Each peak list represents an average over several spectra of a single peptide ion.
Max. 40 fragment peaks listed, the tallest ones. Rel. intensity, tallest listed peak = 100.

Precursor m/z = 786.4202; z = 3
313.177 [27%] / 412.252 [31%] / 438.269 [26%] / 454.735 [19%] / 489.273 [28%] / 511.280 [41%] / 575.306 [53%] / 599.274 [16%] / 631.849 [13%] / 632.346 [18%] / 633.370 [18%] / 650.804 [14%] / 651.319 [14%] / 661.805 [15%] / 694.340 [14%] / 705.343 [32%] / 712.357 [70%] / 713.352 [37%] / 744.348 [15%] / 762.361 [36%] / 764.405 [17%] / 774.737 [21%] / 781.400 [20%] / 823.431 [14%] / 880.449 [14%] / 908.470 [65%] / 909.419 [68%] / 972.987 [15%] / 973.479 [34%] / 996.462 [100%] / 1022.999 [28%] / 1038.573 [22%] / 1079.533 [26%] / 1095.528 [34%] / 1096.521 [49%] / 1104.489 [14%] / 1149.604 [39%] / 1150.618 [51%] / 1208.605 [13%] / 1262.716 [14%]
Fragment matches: y4 = 489.273 | y6 +SE = 705.343 | y7 +G = 762.361 | y8 +F = 909.419 | y9 +S = 996.462 | y10 +V = 1095.528 | y11 +I = 1208.605 | y15^2+ = 823.431 | y20^2+ = 1022.999 | b3 +QLA = 313.177 | b8 = 712.357 | b10 +PV = 908.470 | b12 +LQ = 1149.604 | b13 +I = 1262.716 | y7-H2O = 744.348 | b8-H2O = 694.340 | int(PVLQ) = 438.269 | b8 13C = 713.352 | b12 13C = 1150.618
Interpretation: QLAN(+0.98)GGAVPVLQIVSFGSELSNR
Match confidence: 0.90
Molecular formula: C103H169N29O34
Calculated mass: 2356.2387 Da
Bond coverage: 10 of 22
Order taken from the database: Q1-A3, N4-V8, P9-V10, L11-Q12, S18-E19, L20-R23

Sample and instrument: The material is from Zea mays. Fragmentation = CID.